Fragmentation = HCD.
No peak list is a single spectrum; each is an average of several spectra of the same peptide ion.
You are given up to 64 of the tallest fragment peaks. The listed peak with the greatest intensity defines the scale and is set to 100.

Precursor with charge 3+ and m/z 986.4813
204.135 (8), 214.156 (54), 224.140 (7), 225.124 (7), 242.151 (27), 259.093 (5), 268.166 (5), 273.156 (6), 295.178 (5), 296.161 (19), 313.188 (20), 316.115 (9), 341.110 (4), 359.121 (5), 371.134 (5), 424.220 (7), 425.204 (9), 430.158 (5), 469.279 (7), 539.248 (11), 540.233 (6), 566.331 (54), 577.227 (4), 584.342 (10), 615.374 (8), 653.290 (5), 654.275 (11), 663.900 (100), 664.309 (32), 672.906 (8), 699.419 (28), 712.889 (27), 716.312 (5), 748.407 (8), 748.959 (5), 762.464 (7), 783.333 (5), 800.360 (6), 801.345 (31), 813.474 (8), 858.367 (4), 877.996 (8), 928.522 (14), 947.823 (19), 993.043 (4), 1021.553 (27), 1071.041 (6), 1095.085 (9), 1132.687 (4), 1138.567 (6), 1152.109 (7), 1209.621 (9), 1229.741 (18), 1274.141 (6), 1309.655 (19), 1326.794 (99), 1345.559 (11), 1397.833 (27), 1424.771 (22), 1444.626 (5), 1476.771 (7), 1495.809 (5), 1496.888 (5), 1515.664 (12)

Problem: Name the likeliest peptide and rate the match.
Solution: QLAEDNFGETEEVAPPTLRPVPPVS[+79.9663]GK (prob. 0.99)

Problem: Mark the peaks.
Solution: 204.135: y2; 371.134: y3; 664.309: y6; 1424.771: y13; 712.889: y13²⁺; 1495.809: y14; 748.407: y14²⁺; 242.151: b2; 313.188: b3; 273.156: y3-H3PO4; 469.279: y5-H3PO4; 566.331: y6-H3PO4; 1132.687: y11-H3PO4; 1229.741: y12-H3PO4; 615.374: y12-H3PO4²⁺; 1326.794: y13-H3PO4; 663.900: y13-H3PO4²⁺; 1397.833: y14-H3PO4; 699.419: y14-H3PO4²⁺; 1496.888: y15-H3PO4; 748.959: y15-H3PO4²⁺; 813.474: y16-H3PO4²⁺; 877.996: y17-H3PO4²⁺; 928.522: y18-H3PO4²⁺; 993.043: y19-H3PO4²⁺; 1021.553: y20-H3PO4²⁺; 1095.085: y21-H3PO4²⁺; 1152.109: y22-H3PO4²⁺; 1209.621: y23-H3PO4²⁺; 1274.141: y24-H3PO4²⁺; 224.140: b2-H2O; 225.124: b2-NH3; 295.178: b3-H2O; 296.161: b3-NH3; 424.220: b4-H2O; 425.204: b4-NH3; 539.248: b5-H2O; 540.233: b5-NH3; 653.290: b6-H2O; 654.275: b6-NH3; 800.360: b7-H2O; 801.345: b7-NH3; 858.367: b8-NH3; 1345.559: b12-H2O; 1444.626: b13-H2O; 1515.664: b14-H2O; 1138.567: b21-H2O²⁺; 214.156: a2; 259.093: int(EE); 268.166: int(VAP); 316.115: int(AED); 341.110: int(EDN-H2O); 359.121: int(EDN); 430.158: int(AEDN)